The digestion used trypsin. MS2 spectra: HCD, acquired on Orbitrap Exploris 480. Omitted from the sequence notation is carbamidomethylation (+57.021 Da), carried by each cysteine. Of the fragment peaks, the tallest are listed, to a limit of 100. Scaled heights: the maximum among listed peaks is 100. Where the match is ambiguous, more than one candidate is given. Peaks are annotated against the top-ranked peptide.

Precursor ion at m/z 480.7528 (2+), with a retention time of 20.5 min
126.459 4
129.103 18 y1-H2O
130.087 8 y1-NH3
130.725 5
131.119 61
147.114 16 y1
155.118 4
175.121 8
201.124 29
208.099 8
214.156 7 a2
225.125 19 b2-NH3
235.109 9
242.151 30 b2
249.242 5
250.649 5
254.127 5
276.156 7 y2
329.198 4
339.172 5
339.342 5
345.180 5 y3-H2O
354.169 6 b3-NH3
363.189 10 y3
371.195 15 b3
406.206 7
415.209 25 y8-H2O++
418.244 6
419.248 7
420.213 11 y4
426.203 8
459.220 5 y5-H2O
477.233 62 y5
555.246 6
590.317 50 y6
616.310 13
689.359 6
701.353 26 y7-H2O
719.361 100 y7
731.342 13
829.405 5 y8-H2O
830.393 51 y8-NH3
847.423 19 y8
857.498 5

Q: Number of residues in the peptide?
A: 9 amino acid residues.

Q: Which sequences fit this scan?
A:
- LQELGGSEK | 99%